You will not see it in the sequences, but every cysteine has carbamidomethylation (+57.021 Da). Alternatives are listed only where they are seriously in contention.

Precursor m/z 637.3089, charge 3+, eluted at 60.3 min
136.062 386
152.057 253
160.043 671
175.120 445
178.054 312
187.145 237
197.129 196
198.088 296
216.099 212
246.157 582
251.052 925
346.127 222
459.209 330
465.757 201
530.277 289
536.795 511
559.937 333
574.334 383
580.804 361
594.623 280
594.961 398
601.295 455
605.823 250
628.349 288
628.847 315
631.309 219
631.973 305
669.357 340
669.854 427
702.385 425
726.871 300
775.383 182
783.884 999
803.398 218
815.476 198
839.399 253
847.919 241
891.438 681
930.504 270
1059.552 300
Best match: GASQNDQHRITTPEEAR (0.99)
Modifications: none; Formula: C76H124N28O30; Intensity explained: 49%; Bonds covered: 10 of 16; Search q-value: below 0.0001; Neutral mass: 1908.905 Da; Stretches of unproven order: G1-A2, Q7-H8, R9-I10, P13-E15
Fragment annotation:
* 175.12 = y1
* 246.16 = y2
* 601.30 = y5
* 803.40 = y7
* 536.80 = y9 2+
* 669.36 = y11 2+
* 726.87 = y12 2+
* 783.88 = y13 2+
* 847.92 = y14 2+
* 891.44 = y15 2+
* 594.62 = y15 3+
* 216.10 = b3
* 775.38 = y13-NH3 2+
* 839.40 = y14-NH3 2+
* 198.09 = b3-H2O
* 631.31 = precursor-H2O 3+
* 594.96 = y15 3+ isotope
* 669.85 = y11 2+ isotope

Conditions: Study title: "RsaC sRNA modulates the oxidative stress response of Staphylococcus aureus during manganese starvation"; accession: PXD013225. Material from Staphylococcus aureus was analysed. Recorded for this sample: material: cytoplasmic proteins; method: label-free nanoLC-MS/MS. Protease for the digest: trypsin.